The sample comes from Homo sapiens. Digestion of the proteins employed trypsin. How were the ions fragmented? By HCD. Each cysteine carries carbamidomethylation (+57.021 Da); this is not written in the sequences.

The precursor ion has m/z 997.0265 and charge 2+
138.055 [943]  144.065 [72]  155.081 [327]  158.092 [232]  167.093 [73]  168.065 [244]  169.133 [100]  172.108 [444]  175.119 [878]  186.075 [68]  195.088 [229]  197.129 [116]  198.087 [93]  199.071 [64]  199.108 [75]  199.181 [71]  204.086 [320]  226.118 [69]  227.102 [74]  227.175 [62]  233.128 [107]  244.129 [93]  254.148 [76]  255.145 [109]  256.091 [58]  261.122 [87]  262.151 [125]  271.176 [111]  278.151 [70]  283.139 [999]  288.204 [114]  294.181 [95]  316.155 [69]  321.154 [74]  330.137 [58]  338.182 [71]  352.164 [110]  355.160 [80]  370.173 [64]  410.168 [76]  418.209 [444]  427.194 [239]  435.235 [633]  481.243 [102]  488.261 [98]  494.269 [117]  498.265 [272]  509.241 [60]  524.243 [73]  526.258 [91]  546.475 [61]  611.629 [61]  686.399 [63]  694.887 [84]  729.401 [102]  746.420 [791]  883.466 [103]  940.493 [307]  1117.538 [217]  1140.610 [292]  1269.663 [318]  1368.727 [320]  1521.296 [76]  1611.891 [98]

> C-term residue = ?
R (arginine).

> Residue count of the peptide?
Length: 19 residues.

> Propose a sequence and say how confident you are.
VPGQSGVVESIGHPTLPYR (confidence 99%)

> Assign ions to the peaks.
int PGQ = 283.139, y1 = 175.119, y6 = 746.420, y3 = 435.235, y3-NH3 = 418.209, int PG = 155.081, y12 = 1368.727, y11 = 1269.663, y8 = 940.493, y10 = 1140.610, a6 = 498.265, int PGQSG = 427.194, y1-NH3 = 158.092, int GH = 195.088, b2 = 197.129, int PY-CO = 233.128, y7 = 883.466, y6-NH3 = 729.401, a2 = 169.133, int SGV = 244.129, b6 = 526.258, int PY = 261.122, b3 = 254.148, int PT = 199.108, y2-NH3 = 321.154, int GH-CO = 167.093, y2 = 338.182, int SGV-H2O = 226.118, int PGQS = 370.173, b6-NH3 = 509.241, int GQSG = 330.137

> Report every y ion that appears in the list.
y1, y2, y3, y6, y7, y8, y10, y11 and y12.

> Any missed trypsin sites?
No site was missed.

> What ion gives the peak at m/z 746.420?
The peak at m/z 746.420 is y6: the last 6 residues (PTLPYR), charge 1+.